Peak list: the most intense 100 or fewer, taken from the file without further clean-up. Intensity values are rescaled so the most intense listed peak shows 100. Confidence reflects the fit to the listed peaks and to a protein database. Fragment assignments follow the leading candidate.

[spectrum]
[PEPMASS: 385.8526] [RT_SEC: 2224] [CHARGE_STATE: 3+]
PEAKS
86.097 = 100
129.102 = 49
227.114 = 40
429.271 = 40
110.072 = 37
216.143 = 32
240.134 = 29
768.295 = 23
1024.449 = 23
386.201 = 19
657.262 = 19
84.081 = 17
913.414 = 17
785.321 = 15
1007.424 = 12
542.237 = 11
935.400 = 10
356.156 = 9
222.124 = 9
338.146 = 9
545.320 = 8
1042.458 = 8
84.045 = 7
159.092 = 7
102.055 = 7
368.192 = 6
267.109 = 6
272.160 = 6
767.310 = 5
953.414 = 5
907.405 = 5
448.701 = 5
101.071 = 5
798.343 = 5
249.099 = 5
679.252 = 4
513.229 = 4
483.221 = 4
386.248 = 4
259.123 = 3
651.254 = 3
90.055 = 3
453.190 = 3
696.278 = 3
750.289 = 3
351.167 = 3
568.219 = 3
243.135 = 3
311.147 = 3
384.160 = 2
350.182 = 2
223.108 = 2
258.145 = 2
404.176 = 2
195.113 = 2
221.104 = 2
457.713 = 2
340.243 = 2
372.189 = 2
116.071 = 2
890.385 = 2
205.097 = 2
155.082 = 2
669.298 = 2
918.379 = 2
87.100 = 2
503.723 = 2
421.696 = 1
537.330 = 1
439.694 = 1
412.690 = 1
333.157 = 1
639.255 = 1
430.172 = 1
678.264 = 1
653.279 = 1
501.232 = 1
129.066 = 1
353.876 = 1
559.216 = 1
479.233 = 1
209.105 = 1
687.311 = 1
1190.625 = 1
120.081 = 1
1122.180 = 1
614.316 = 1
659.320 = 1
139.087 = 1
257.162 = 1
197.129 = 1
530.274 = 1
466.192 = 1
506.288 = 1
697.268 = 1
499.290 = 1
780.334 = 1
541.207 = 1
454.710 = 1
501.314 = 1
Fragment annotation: 90.06 = y1 +A | 227.11 = y2 +H | 356.16 = y3 +E | 542.24 = y4 +W | 657.26 = y5 +D | 785.32 = y6 +Q | 913.41 = y7 +K | 1042.46 = y8 +E | 243.14 = b2 +LE | 499.29 = b4 +KQ | 614.32 = b5 +D | 209.11 = y2-H2O | 338.15 = y3-H2O | 639.26 = y5-H2O | 767.31 = y6-H2O | 768.30 = y6-NH3 | 384.16 = y6-H2O 2+ | 448.70 = y7-NH3 2+ | 1024.45 = y8-H2O | 240.13 = internal EK-H2O | 249.10 = internal EH-H2O | 257.16 = internal KQ | 258.15 = internal EK | 267.11 = internal EH | 368.19 = internal EKQ-H2O | 372.19 = internal KQD | 386.20 = internal EKQ | 430.17 = internal QDW | 453.19 = internal WEH | 501.23 = internal EKQD | 559.22 = internal QDWE | 568.22 = internal DWEH | 84.05 = imm E-H2O | 84.08 = imm K-NH3 | 86.10 = imm L/I | 101.07 = imm Q | 102.06 = imm E | 110.07 = imm H | 159.09 = imm W | 87.10 = imm L/I 13C
Best candidate: LEKQDWEHA - 99%
Formula: C51H74N14O17 | Monoisotopic mass: 1154.5356 Da | Precursor error: +0.3 ppm | Backbone bonds with an ion: 8 of 8 | Protein match: Signal transducer and activator of transcription 1-alpha/beta (STAT1, P42224) | Order not fixed by the main ion series: none

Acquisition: Species of origin: Homo sapiens. Conditions of this sample: material: ovarian tumor tissue; clinical group: high-grade serous ovarian carcinoma; extract: MHC class I immunoprecipitated peptides (W6/32). The peptides were measured without protease digestion. Source instrument: Q Exactive HF.